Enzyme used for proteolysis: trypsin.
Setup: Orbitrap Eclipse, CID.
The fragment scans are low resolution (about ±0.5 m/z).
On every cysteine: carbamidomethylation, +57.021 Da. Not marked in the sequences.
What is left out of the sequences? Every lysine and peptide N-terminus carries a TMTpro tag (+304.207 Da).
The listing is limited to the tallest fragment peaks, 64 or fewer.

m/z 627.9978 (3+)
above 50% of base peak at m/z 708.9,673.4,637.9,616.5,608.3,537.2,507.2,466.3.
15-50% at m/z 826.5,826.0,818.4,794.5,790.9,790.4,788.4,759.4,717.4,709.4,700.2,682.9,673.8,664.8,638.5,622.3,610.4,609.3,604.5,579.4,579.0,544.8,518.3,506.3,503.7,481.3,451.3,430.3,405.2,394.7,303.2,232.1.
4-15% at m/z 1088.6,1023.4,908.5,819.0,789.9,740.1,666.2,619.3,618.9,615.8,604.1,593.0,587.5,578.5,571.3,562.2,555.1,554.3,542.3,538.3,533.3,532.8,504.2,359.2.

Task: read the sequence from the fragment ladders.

Precursor (3+) at m/z 627.9978: neutral mass 1880.972 Da.

y ions: C-terminus first, starting mass water plus a proton (19.018):
y2 232.1: +213.1 = a gap that could be G + R, or N + V
y3 303.2: +71.1 = A
y4 466.3: +163.1 = Y
y5 537.2: +70.9 = A
y6 608.3: +71.1 = A
y7 794.5: +186.2 = W
y8 908.5: +114.0 = N
y9 1023.4: +114.9 = D
Gap between the last y ion and the whole peptide (MH+): 858.6 = unidentified residues

The b series is read from the N-terminus and starts from a proton (1.007):
b 717.4: +716.4 = unidentified residues
b 788.4: +71.0 = A
b 1088.6: +300.2 = a gap that could be H + Y, or N + W

Across the two ladders, b 788.4 to the complement of y 1023.4: 71.2 = A

Putting the steps together: [716.4]AADNWAAYA[213.1]. This is not a full sequence.

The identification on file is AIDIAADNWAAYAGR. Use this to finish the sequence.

- (tmtpro)-AIDI: calculated 716.439, observed 716.4
- GR: calculated 213.123, observed 213.1
Peptide mass: 1880.971 Da (calculated).

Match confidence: almost certain, 99%
Ions assigned: {"y2": 232.1, "y3": 303.2, "y4": 466.3, "y5": 537.2, "y6": 608.3, "y7": 794.5, "y8": 908.5, "y9": 1023.4, "b4": 717.4, "b5": 788.4, "b8": 1088.6, "b8++": 544.8, "b9++": 637.9, "b10++": 673.4, "b11++": 708.9, "b12++": 790.4, "b13++": 826.0, "p-H2O+++": 622.3, "y5 iso1": 538.3, "y6 iso1": 609.3}